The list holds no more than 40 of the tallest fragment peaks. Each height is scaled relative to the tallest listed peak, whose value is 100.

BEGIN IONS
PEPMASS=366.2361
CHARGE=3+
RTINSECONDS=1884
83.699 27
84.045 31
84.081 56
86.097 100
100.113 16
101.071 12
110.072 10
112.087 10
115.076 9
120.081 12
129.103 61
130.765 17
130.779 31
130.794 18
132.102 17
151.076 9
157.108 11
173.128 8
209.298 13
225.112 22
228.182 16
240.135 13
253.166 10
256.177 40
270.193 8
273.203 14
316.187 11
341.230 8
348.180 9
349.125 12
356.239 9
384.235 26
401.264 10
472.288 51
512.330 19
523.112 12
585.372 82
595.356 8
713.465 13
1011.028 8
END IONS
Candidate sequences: {"RVQKIRPSI": 0.99}
Modified residues: none | Molecular formula: C48H89N17O12 | Calculated mass: 1095.6877 Da | Precursor mass error: -1.1 ppm | Cleavages seen: 6 of 8 | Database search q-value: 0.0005 | Source protein: Thioredoxin-interacting protein (TXNIP, Q9H3M7) | Position in protein: 256-264 | Taxon: Homo sapiens
Marked peaks: imm Q-NH3 at 84.045 | imm K-NH3 at 84.081 | imm L/I at 86.097 | imm Q at 101.071 | imm R-NH3 at 112.087 | y1 at 132.102 | a2 at 228.182 | b2 at 256.177 | internal IR at 270.193 | y3 at 316.187 | a3 at 356.239 | b3 at 384.235 | y4 at 472.288 | b4 at 512.330 | y5 at 585.372 | y6 at 713.465

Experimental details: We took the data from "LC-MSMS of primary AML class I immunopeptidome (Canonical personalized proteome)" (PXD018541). The sample under study is from Homo sapiens. Experimental condition: material: leukemic blasts; clinical group: acute myeloid leukemia; extract: MHC class I peptides. The peptides were not produced by a protease digestion step. Acquisition instrument: Q Exactive HF.